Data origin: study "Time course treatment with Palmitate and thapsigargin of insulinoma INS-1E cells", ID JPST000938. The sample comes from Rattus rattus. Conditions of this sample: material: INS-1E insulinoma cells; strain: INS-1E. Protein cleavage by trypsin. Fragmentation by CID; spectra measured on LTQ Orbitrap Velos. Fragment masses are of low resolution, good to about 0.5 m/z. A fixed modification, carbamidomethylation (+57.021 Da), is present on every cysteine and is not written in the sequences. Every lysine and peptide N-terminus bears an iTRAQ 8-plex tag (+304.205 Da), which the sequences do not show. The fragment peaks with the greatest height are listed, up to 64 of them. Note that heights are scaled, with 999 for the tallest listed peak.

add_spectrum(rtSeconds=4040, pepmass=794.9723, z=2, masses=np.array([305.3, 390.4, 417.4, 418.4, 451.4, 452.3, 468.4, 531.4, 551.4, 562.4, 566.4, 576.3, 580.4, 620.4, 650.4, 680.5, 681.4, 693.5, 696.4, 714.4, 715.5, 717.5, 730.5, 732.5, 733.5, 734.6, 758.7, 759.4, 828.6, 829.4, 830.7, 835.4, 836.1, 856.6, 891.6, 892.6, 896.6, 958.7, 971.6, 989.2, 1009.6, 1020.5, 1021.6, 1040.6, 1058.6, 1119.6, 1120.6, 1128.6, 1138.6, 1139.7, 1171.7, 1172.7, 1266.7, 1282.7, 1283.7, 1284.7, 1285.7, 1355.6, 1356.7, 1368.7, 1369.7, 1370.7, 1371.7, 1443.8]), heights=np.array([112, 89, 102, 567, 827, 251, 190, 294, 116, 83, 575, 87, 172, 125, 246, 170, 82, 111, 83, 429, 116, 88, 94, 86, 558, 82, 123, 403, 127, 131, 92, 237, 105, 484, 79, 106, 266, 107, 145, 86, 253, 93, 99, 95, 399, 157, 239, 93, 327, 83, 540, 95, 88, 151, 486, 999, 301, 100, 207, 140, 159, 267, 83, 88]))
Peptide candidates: {"LLSDYIEK": "99%"}
Theoretical neutral mass: 1587.9333 Da | Mass error: -2.1 ppm | Intensity explained: 43% | Bonds covered: 7 of 7 | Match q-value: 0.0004 | Observed mass: 1587.930 Da | Residues the ladder does not order: none
Ions assigned: 390.4 [a1] | 418.4 [b1] | 451.4 [y1] | 452.3 [y1 iso1] | 531.4 [b2] | 562.4 [y2-H2O] | 580.4 [y2] | 693.5 [y3] | 733.5 [b4] | 734.6 [b4 iso1] | 856.6 [y4] | 896.6 [b5] | 971.6 [y5] | 1009.6 [b6] | 1040.6 [y6-H2O] | 1058.6 [y6] | 1120.6 [b7-H2O] | 1138.6 [b7] | 1139.7 [b7 iso1] | 1171.7 [y7] | 1172.7 [y7 iso1]